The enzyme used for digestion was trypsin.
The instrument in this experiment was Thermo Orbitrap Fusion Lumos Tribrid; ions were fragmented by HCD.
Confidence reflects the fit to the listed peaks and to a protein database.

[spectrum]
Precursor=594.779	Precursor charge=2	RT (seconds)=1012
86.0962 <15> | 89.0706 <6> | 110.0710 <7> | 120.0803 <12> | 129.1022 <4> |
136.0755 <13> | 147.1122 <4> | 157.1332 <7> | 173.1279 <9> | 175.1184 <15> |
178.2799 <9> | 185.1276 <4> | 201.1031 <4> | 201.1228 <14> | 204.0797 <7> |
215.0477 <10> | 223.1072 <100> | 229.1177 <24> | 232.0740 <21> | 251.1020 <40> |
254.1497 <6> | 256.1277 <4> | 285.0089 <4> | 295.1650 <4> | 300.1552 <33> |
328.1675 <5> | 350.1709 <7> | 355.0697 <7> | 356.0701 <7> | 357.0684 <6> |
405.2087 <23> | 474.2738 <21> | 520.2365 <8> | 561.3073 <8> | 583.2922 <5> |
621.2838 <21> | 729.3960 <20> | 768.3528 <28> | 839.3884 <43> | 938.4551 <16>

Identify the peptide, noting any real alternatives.
  SYVAFTDTER - 0.99

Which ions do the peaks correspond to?
ion	m/z
a2+	223.1072
y7+	839.3884
b2+	251.1020
y6+	768.3528
y3+	405.2087
y5+	621.2838
y8+	938.4551
y1+	175.1184
imm Y	136.0755
imm F	120.0803
y4+	520.2365
b3+	350.1709

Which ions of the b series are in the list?
b2 and b3.

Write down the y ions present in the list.
y1, y3, y4, y5, y6, y7 and y8.